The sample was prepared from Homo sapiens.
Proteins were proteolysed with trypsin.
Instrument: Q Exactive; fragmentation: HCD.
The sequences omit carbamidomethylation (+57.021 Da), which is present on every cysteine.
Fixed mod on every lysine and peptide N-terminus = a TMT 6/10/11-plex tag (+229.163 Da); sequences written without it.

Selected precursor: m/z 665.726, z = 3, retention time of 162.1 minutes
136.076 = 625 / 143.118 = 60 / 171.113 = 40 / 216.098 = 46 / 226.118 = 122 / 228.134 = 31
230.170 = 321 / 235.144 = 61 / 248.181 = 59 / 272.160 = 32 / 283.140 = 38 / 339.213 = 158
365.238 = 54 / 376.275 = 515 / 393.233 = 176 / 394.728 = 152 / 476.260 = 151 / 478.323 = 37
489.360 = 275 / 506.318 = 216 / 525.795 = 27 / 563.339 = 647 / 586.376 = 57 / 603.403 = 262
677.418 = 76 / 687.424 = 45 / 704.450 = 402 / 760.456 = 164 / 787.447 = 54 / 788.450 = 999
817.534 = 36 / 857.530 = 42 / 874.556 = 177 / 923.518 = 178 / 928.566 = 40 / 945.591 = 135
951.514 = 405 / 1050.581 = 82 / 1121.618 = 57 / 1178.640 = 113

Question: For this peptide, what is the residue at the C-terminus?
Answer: K, lysine.

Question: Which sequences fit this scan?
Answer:
1. YLGPQYVAGITNLK (99%)

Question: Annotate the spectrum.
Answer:
  136.08 imm Y
  143.12 internal LG-28
  171.11 internal LG
  216.10 internal TN
  226.12 internal PQ
  228.13 internal NL
  230.17 tag ion
  272.16 internal GIT
  283.14 internal GPQ
  365.24 a1
  376.28 y1
  393.23 b1
  478.32 a2
  489.36 y2
  506.32 b2
  563.34 b3
  586.38 y3-17
  603.40 y3
  687.42 y4-17
  704.45 y4
  760.46 a5
  788.45 b5
  817.53 y5
  857.53 y6-17
  874.56 y6
  923.52 a6
  928.57 y7-17
  945.59 y7
  951.51 b6
  1050.58 b7
  1121.62 b8
  1178.64 b9